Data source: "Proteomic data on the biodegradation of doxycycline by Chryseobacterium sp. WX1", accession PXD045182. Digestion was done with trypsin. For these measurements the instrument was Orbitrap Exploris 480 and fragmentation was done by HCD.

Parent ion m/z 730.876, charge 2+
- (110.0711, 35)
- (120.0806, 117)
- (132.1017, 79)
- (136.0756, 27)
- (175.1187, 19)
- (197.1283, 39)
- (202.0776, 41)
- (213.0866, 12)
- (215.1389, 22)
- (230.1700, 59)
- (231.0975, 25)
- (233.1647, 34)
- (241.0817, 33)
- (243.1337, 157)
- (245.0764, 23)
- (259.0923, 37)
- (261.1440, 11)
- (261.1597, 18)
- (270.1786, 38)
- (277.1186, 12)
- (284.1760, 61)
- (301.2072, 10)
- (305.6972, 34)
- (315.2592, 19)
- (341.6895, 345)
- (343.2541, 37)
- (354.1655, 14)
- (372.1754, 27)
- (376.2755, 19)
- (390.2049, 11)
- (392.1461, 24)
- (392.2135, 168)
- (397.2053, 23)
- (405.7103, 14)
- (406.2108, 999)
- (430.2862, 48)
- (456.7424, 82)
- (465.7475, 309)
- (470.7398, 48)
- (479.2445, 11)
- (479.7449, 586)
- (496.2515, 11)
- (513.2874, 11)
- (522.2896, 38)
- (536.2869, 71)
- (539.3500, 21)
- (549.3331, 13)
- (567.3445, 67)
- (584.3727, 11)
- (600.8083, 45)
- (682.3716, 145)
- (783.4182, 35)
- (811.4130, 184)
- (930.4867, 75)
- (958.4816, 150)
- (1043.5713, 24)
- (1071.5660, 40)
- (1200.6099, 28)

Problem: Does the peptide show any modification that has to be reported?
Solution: Yes, it has a TMT 6/10/11-plex tag on the N-terminus.

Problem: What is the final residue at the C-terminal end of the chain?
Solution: Leucine or isoleucine, symbol L/I.

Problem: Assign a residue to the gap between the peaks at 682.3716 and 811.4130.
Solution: Between the peaks lies a gap of 129.0414, matching glutamate (E), for which the residue mass is 129.0426.

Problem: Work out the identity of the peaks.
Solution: 132.10: y1 | 261.14: y2 | 343.25: b1 | 430.29: b2 | 567.34: b3 | 682.37: b4 | 811.41: b5 | 406.21: b5++ | 958.48: b6 | 479.74: b6++ | 1071.57: b7 | 536.29: b7++ | 1200.61: b8 | 600.81: b8++ | 243.13: y2-H2O | 372.18: y3-H2O | 549.33: b3-H2O | 397.21: b5-H2O++ | 470.74: b6-H2O++ | 315.26: a1 | 539.35: a3 | 783.42: a5 | 930.49: a6 | 1043.57: a7 | 231.10: int(EE-CO) | 233.16: int(FL-CO) | 241.08: int(EE-H2O) | 245.08: int(DE) | 259.09: int(EE) | 261.16: int(FL) | 277.12: int(EF) | 390.20: int(EFL) | 392.15: int(DEF) | 110.07: immonium H | 120.08: immonium F | 230.17: intact tag

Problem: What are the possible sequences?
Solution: [TMT6plex]-ISHDEFLEEL
Match confidence: high

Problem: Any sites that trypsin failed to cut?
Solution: Zero missed sites.